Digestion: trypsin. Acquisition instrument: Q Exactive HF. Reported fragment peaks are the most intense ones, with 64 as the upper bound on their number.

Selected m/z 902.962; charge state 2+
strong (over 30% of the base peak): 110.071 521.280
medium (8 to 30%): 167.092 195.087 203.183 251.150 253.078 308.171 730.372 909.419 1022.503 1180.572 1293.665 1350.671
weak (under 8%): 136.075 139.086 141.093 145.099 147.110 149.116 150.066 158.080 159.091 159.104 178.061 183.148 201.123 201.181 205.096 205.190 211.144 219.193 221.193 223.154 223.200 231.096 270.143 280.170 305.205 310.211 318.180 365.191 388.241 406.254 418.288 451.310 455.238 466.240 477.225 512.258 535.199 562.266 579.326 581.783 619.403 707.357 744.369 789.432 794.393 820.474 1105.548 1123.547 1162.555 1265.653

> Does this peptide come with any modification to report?
Yes - an iTRAQ 8-plex tag on the N-terminus.

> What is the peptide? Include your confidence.
- [iTRAQ8plex]-TDWSDITGIGHLW, probability 0.99

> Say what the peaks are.
205.10 → y1
318.18 → y2
455.24 → y3
512.26 → y4
406.25 → b1
521.28 → b2
707.36 → b3
794.39 → b4
909.42 → b5
1022.50 → b6
1123.55 → b7
1180.57 → b8
1293.67 → b9
1350.67 → b10
744.37 → b11++
1105.55 → b7-H2O
1162.56 → b8-H2O
1265.65 → a9
167.09 → internal GH-CO
195.09 → internal GH
223.15 → internal HL-CO
251.15 → internal HL
308.17 → internal IGH
365.19 → internal GIGH
110.07 → imm. H
159.09 → imm. W

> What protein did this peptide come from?
LolA-like domain-containing protein (C7M84_011312, A0A423T1Q0), residues 360 to 372 (not unique: other genes encoding it, 1).

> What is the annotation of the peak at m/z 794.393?
The annotation at m/z 794.393 is b4, which stands for the first 4 residues (TDWS), charge 1+.